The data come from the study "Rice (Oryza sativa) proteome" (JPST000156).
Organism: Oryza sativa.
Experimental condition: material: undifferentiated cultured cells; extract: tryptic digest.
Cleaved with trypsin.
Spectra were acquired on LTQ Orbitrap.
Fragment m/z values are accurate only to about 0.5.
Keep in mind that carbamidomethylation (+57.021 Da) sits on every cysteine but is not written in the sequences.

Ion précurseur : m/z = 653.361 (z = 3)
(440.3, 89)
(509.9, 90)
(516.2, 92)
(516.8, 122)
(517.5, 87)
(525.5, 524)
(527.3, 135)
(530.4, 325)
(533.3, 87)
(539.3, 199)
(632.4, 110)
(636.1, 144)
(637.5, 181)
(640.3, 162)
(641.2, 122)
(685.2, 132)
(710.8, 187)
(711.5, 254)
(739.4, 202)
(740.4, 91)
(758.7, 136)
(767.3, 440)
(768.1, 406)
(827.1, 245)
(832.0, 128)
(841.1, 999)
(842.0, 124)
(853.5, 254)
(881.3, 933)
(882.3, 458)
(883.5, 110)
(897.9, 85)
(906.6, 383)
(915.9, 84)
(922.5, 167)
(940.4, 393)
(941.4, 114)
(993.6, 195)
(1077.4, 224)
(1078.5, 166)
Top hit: RLEQLVNSHPVFLFMK, probability 99%
Modifications: none
Monoisotopic mass: 1957.0608 Da
Share of listed intensity explained: 69%
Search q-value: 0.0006
What each peak is:
(440.3, 89) (y11³⁺)
(509.9, 90) (y8²⁺)
(516.2, 92) (none)
(516.8, 122) (none)
(517.5, 87) (none)
(525.5, 524) (none)
(527.3, 135) (b4)
(530.4, 325) (b9-H2O²⁺)
(533.3, 87) (none)
(539.3, 199) (b9²⁺)
(632.4, 110) (none)
(636.1, 144) (none)
(637.5, 181) (b11²⁺)
(640.3, 162) (b5)
(641.2, 122) (none)
(685.2, 132) (y5)
(710.8, 187) (b12²⁺)
(711.5, 254) (none)
(739.4, 202) (b6)
(740.4, 91) (b6 M+1)
(758.7, 136) (none)
(767.3, 440) (b13²⁺)
(768.1, 406) (none)
(827.1, 245) (none)
(832.0, 128) (b14-H2O²⁺)
(841.1, 999) (b14²⁺)
(842.0, 124) (none)
(853.5, 254) (b7)
(881.3, 933) (y7)
(882.3, 458) (y7 M+1)
(883.5, 110) (none)
(897.9, 85) (none)
(906.6, 383) (b15²⁺)
(915.9, 84) (none)
(922.5, 167) (b8-H2O)
(940.4, 393) (b8)
(941.4, 114) (b8 M+1)
(993.6, 195) (none)
(1077.4, 224) (b9)
(1078.5, 166) (b9 M+1)